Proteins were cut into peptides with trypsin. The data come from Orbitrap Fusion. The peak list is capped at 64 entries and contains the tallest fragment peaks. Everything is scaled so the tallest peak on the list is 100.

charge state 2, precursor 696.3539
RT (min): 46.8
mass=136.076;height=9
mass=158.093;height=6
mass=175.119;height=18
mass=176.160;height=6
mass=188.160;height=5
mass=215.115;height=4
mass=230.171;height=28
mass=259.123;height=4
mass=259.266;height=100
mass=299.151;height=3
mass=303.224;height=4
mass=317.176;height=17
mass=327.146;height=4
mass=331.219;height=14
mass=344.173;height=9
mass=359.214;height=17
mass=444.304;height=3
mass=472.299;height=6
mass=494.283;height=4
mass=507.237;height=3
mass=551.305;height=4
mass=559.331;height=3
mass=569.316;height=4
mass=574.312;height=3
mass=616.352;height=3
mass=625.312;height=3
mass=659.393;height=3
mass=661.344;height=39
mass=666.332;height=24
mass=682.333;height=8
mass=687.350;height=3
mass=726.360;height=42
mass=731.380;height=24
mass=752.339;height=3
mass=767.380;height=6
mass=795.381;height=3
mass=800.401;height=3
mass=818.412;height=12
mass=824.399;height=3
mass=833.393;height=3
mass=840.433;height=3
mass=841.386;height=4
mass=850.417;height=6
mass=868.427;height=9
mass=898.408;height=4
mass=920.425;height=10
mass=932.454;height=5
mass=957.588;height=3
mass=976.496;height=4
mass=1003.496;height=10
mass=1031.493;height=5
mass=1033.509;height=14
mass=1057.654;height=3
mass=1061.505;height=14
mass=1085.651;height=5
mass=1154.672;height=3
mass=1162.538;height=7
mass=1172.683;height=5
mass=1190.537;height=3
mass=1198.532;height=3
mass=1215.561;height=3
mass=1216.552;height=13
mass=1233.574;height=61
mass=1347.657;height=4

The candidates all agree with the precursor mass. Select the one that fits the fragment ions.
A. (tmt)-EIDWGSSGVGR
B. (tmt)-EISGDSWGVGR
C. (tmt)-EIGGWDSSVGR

B, peptide (tmt)-EISGDSWGVGR.

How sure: good
Peak identities: 158.093 (y1-17); 175.119 (y1); 215.115 (y2-17); 230.171 (whole tag); 331.219 (a1); 359.214 (b1); 444.304 (a2); 472.299 (b2); 559.331 (b3); 574.312 (y5); 616.352 (b4); 661.344 (y6); 687.350 (precursor-18^2+); 731.380 (b5); 800.401 (b6-18); 818.412 (b6); 833.393 (y8); 920.425 (y9); 1033.509 (y10); 1061.505 (b8)